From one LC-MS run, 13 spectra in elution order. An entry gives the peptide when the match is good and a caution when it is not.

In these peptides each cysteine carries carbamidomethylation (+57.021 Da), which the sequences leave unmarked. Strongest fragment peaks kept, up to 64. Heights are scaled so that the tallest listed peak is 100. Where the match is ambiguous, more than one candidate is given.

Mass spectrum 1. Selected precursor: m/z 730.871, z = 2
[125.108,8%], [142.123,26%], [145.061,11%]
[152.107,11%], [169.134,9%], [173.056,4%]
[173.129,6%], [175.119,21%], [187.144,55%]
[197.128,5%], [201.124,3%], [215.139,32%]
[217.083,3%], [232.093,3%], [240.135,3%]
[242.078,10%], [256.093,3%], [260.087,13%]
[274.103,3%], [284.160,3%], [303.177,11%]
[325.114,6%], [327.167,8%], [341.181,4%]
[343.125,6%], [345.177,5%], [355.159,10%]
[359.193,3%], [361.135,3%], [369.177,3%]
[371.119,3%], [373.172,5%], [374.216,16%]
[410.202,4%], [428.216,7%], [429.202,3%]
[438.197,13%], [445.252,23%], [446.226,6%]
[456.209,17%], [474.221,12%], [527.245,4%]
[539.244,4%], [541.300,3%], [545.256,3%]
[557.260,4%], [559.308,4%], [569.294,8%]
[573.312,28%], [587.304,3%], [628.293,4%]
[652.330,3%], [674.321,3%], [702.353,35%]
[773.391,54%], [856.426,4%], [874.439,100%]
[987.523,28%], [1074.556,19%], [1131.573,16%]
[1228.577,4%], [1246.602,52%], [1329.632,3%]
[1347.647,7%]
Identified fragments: y(1) 175.12 | b(3)-H2O 327.17 | b(3) 345.18 | a(4) 446.23 | b(4)-H2O 456.21 | b(4) 474.22 | a(5) 559.31 | b(5)-H2O 569.29 | b(5) 587.30 | y(6) 773.39 | y(7)-H2O 856.43 | y(7) 874.44 | y(8) 987.52 | y(10)-NH3 1228.58
Sequence: KSEELTEDTPRR
ID confidence: more likely than not
Other possibilities: none

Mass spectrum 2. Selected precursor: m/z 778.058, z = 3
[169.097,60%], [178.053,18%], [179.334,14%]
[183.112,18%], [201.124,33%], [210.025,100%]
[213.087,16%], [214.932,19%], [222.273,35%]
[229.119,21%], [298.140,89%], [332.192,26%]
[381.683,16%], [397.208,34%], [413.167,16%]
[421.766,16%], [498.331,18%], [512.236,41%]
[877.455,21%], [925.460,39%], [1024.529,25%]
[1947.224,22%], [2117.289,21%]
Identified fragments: a(2) 201.12 | b(2) 229.12 | int(PAE) 298.14 | y(3) 332.19 | b(4) 397.21 | int(DPAE) 413.17 | int(PAEVD) 512.24 | y(9) 925.46 | y(10) 1024.53
Sequence: IDPAEVDPETGIAVGHGRADGQK
ID confidence: about even
Other possibilities: none

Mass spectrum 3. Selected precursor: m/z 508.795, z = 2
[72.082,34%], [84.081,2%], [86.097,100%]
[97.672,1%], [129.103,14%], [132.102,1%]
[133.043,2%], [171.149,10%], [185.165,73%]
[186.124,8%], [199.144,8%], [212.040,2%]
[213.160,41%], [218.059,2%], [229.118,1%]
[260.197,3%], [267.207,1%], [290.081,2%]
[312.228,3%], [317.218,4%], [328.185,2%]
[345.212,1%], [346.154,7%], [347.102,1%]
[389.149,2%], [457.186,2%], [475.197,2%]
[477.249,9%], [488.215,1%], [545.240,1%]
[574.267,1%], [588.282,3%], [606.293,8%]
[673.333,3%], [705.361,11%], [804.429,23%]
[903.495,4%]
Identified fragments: imm V 72.08 | imm K-NH3 84.08 | imm L/I 86.10 | y(1) 132.10 | imm C(cam) 133.04 | int(VV-CO) 171.15 | a(2) 185.17 | int(GK) 186.12 | int(VV) 199.14 | b(2) 213.16 | int(CG) 218.06 | int(VE) 229.12 | y(2) 260.20 | int(EC) 290.08 | b(3) 312.23 | y(3) 317.22 | int(VVE) 328.19 | int(CGK) 346.15 | int(ECG) 347.10 | int(VEC) 389.15 | int(ECGK) 475.20 | y(4) 477.25 | int(VVEC) 488.22 | y(5)-H2O 588.28 | y(5) 606.29 | y(6) 705.36 | y(7) 804.43 | y(8) 903.50
Sequence: IVVVECGKL
ID confidence: almost certain
Other possibilities: none
Molecular formula: C45H81N11O13S
Cleavages seen: 8 of 8

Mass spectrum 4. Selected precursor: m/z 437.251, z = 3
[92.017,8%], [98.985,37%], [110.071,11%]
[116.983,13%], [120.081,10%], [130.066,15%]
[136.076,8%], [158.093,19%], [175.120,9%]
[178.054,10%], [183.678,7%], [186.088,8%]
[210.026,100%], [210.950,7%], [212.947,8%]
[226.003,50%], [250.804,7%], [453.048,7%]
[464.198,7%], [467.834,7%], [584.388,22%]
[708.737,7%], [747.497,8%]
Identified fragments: a(2) 158.09 | y(1) 175.12 | b(2) 186.09 | y(5) 584.39
Sequence: NAPGTWVPALKR
ID confidence: highly likely
Other possibilities: none
Molecular formula: C60H96N18O15
Cleavages seen: 3 of 11

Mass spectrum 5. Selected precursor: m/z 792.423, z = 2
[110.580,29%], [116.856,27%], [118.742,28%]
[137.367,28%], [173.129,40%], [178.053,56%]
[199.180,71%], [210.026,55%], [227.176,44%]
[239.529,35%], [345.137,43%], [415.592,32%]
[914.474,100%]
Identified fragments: a(2) 199.18 | b(2) 227.18 | y(8) 914.47
Sequence: LLSEQVADTTTHLR
ID confidence: about even
Other possibilities: none

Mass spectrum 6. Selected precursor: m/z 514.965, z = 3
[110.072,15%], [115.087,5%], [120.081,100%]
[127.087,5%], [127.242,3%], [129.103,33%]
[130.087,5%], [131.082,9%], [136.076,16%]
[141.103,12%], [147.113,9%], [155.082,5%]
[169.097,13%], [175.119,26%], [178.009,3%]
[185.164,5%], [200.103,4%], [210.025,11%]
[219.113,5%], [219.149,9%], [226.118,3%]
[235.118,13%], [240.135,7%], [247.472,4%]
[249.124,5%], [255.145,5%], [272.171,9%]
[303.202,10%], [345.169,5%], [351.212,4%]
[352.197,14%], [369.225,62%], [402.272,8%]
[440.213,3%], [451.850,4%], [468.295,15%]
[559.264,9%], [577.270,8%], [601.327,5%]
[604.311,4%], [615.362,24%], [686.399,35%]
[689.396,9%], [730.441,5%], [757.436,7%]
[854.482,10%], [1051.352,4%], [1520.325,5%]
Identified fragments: imm F 120.08 | int(PA-CO) 141.10 | int(PA) 169.10 | y(1) 175.12 | int(AQ) 200.10 | int(FA) 219.11 | int(QP) 226.12 | int(PAA) 240.14 | int(TF) 249.12 | y(2)-NH3 255.15 | y(2) 272.17 | y(3)-H2O 351.21 | y(3)-NH3 352.20 | y(3) 369.23 | y(4) 468.30 | y(5) 615.36 | y(6) 686.40 | b(6) 689.40 | y(7) 757.44 | y(8) 854.48
Sequence: IKTFAQPAAFVPPR
ID confidence: almost certain
Other possibilities: none
Molecular formula: C74H115N19O17
Cleavages seen: 8 of 13

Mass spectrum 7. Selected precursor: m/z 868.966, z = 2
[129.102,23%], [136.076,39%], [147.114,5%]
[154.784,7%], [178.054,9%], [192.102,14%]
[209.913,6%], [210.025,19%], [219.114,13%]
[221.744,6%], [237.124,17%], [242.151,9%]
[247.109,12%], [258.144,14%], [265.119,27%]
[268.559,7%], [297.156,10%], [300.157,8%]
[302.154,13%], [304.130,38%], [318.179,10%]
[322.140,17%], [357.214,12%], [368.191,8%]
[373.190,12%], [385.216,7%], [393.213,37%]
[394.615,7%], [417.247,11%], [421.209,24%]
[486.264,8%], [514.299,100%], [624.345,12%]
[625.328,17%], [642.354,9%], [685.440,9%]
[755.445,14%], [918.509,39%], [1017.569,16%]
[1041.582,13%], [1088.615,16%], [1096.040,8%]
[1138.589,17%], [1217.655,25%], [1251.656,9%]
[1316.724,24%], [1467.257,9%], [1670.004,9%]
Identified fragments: y(1)-H2O 129.10 | imm Y 136.08 | y(1) 147.11 | a(2) 237.12 | int(LQ) 242.15 | b(2)-H2O 247.11 | int(TGV) 258.14 | b(2) 265.12 | int(PGAA) 297.16 | int(VEA) 300.16 | b(3)-H2O 304.13 | b(3) 322.14 | int(TGVV) 357.21 | int(PGAAA) 368.19 | a(4) 393.21 | y(5) 417.25 | b(4) 421.21 | y(6) 514.30 | y(7)-NH3 625.33 | y(7) 642.35 | y(8) 755.45 | y(9) 918.51 | y(10) 1017.57 | y(11) 1088.62 | y(12) 1217.66 | y(13) 1316.72
Sequence: YTGVVEAVYLQPGAAAK
ID confidence: almost certain
Other possibilities: none
Molecular formula: C80H125N19O24
Cleavages seen: 12 of 16

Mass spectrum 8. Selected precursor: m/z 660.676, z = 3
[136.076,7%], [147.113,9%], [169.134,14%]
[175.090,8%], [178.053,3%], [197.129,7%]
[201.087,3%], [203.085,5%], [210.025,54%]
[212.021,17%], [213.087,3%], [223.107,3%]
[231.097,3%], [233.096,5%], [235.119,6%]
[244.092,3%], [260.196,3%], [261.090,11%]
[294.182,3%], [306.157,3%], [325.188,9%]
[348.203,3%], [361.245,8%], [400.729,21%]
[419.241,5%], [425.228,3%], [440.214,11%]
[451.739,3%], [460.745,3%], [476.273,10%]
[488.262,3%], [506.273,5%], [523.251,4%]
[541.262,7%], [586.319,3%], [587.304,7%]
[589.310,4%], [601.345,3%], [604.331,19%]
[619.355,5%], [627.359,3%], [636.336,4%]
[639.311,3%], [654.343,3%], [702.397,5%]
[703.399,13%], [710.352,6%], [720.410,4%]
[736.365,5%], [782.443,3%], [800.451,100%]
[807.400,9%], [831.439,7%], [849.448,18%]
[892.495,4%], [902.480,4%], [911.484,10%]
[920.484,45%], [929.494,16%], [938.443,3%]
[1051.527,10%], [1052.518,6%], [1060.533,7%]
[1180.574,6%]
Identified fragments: y(1) 147.11 | int(PV-CO) 169.13 | int(AM-CO) 175.09 | int(PV) 197.13 | int(EA) 201.09 | int(AM) 203.09 | int(TE-H2O) 213.09 | int(TE) 231.10 | int(ME-CO) 233.10 | int(PH) 235.12 | int(QD) 244.09 | y(2) 260.20 | int(ME) 261.09 | int(PHA) 306.16 | int(PVQ) 325.19 | b(3) 348.20 | y(3) 361.25 | y(7)++ 400.73 | b(4) 419.24 | b(8)++ 425.23 | int(PVQD) 440.21 | b(9)-H2O++ 451.74 | b(9)++ 460.75 | y(4) 476.27 | b(5)-H2O 488.26 | b(5) 506.27 | int(PVQDT) 541.26 | y(5)-H2O 586.32 | y(5)-NH3 587.30 | b(6)-H2O 601.35 | y(5) 604.33 | b(6) 619.36 | b(12)++ 639.31 | int(PVQDTL) 654.34 | b(7)-H2O 702.40 | y(6) 703.40 | b(7) 720.41 | y(7)-H2O 782.44 | y(7) 800.45 | b(8)-H2O 831.44 | b(8) 849.45 | a(9) 892.50 | b(9)-H2O 902.48 | y(8)-H2O 911.48 | b(9) 920.48 | y(8) 929.49 | b(10) 1051.53 | y(9) 1060.53 | b(11) 1180.57
Sequence: LPHASLTEAMEPVQDTLK
ID confidence: almost certain
Other possibilities: none
Molecular formula: C86H142N22O29S
Cleavages seen: 15 of 17

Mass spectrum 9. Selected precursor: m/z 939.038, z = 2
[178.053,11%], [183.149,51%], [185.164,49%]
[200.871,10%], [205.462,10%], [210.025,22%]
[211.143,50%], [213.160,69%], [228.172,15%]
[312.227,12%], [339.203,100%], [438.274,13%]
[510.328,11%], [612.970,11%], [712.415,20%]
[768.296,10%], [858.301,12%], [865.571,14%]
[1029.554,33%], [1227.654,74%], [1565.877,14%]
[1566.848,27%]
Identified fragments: int(PI-CO) 183.15 | a(2) 185.16 | int(PI) 211.14 | b(2) 213.16 | b(3) 312.23 | int(PIQ) 339.20 | int(VPIQ) 438.27 | y(6) 712.42 | y(9) 1029.55 | y(11) 1227.65
Sequence: VIVPIQPTPGYPAHFIK
ID confidence: highly likely
Other possibilities: none
Molecular formula: C92H141N21O21
Cleavages seen: 5 of 16

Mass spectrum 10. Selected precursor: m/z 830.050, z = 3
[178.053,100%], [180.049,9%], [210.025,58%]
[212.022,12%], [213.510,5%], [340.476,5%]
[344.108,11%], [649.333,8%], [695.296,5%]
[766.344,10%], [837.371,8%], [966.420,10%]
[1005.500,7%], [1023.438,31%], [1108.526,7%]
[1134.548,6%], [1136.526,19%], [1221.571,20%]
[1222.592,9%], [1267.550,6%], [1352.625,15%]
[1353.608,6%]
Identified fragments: y(5) 649.33 | b(5) 695.30 | b(6) 766.34 | b(7) 837.37 | b(8) 966.42 | y(8) 1005.50 | b(9) 1023.44 | a(10) 1108.53 | y(9) 1134.55 | b(10) 1136.53 | y(10) 1221.57 | b(11) 1267.55 | y(11) 1352.63
Sequence: MREFMAAEGIMSEDQLNKMEK
ID confidence: almost certain
Other possibilities: none
Molecular formula: C103H170N28O35S4
Cleavages seen: 10 of 20

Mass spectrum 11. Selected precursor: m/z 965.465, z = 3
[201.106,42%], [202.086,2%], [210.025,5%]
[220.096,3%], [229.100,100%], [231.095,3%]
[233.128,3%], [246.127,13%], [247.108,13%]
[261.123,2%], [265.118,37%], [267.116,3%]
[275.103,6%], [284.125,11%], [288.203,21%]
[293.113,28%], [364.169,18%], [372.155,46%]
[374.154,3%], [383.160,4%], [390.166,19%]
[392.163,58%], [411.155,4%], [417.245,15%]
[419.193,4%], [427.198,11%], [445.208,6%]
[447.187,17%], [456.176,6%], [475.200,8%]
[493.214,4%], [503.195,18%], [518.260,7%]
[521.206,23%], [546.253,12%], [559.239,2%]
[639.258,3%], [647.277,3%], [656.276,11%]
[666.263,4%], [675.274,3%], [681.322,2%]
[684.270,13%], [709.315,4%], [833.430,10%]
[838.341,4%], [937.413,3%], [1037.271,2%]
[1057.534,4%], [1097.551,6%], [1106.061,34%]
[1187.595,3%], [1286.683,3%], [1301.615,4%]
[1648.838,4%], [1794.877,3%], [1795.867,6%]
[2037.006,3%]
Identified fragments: int(PM-CO) 201.11 | int(PM) 229.10 | int(YP-CO) 233.13 | int(YP) 261.12 | a(2) 265.12 | b(2)-H2O 275.10 | int(PGE) 284.13 | y(2) 288.20 | b(2) 293.11 | b(3)-H2O 372.16 | b(3) 390.17 | int(YPM) 392.16 | y(3) 417.25 | int(YPGE) 447.19 | a(4) 493.21 | b(4)-H2O 503.20 | b(4) 521.21 | int(PGEYV) 546.25 | a(5) 656.28 | b(5)-H2O 666.26 | b(5) 684.27 | y(15)++ 833.43 | b(7) 838.34 | y(19)++ 1057.53 | y(20)-NH3++ 1097.55 | y(20)++ 1106.06 | y(21)++ 1187.60 | y(15)-NH3 1648.84
Sequence: EYPMYPGEYVPAGHNTLSSLRDELR
ID confidence: highly likely
Other possibilities: none
Molecular formula: C128H192N34O41S
Cleavages seen: 9 of 24

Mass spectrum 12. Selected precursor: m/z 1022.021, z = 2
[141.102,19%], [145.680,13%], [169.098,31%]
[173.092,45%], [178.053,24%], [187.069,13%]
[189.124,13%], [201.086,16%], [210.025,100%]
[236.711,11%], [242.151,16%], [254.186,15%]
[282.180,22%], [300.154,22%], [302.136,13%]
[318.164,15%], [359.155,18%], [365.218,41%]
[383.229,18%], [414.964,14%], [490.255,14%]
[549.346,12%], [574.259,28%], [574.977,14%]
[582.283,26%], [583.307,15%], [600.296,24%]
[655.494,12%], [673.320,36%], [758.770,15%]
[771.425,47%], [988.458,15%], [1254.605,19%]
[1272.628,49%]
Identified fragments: y(2) 189.12 | b(3) 242.15 | int(PAI) 282.18 | y(3)-H2O 300.15 | int(TAE) 302.14 | y(3) 318.16 | int(QTE) 359.16 | int(PAIT) 383.23 | y(5) 490.26 | int(PTM[Oxidation]LD) 574.26 | b(6)-H2O 582.28 | int(PAITAE) 583.31 | b(6) 600.30 | int(PTM[Oxidation]LDV) 673.32 | y(8) 771.43 | b(12)-H2O 1254.61 | b(12) 1272.63
Sequence: AGLQTEPTM[Oxidation]LDVPAITAEGI
ID confidence: highly likely
Other possibilities: none
Molecular formula: C88H147N21O32S
Cleavages seen: 6 of 19

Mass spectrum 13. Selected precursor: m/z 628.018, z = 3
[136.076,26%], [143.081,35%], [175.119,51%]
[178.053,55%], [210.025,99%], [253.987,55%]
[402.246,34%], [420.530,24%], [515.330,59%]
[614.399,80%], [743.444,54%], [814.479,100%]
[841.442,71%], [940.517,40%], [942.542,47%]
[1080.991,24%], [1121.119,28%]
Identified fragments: b(2) 143.08 | y(1) 175.12 | y(3) 402.25 | y(4) 515.33 | y(5) 614.40 | y(6) 743.44 | y(7) 814.48 | b(9) 841.44 | b(10) 940.52 | y(8) 942.54
Sequence: AAEKLAAEGVQAEVINLR
ID confidence: almost certain
Other possibilities: none
Molecular formula: C81H140N24O27
Cleavages seen: 9 of 17

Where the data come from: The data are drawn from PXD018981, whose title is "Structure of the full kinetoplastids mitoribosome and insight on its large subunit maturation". Species listed for the study: Leishmania tarentolae and Trypanosoma cruzi cruzi. The sample was digested using trypsin. The peptides were measured on Q Exactive.